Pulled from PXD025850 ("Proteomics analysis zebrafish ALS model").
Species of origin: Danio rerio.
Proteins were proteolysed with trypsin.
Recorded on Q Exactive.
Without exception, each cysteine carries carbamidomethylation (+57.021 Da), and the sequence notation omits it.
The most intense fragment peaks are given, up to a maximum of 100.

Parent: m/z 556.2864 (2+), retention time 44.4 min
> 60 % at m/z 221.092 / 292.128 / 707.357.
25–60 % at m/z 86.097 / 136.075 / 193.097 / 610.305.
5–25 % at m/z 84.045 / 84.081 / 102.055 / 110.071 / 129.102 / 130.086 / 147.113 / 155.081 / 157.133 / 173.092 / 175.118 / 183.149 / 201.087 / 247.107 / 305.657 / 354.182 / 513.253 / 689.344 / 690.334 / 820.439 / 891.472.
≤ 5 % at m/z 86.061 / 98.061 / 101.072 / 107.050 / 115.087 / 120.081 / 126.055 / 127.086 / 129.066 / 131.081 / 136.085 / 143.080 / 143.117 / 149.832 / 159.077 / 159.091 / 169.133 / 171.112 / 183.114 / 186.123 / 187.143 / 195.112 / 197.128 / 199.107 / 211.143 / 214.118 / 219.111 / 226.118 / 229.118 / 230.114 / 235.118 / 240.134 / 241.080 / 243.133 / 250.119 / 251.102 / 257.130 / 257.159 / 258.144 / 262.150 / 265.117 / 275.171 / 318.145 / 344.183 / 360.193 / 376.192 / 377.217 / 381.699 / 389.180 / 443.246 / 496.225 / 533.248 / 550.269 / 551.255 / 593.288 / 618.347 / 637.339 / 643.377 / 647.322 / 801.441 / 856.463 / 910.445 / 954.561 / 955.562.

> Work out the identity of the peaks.
86.10 imm(L/I), 110.07 imm(H), 136.08 imm(Y), 175.12 y1, 183.15 internal LP-CO, 193.10 a2, 195.11 internal PP, 211.14 internal LP, 221.09 b2, 235.12 internal PH, 262.15 y2, 292.13 b3, 305.66 y5++, 354.18 y6++, 376.19 y3, 496.23 y4-NH3, 513.25 y4, 533.25 internal PPHNS, 610.31 y5, 689.34 y6-H2O, 690.33 y6-NH3, 707.36 y6, 820.44 y7, 891.47 y8

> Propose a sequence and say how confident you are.
1. GYALPPHNSR, 99%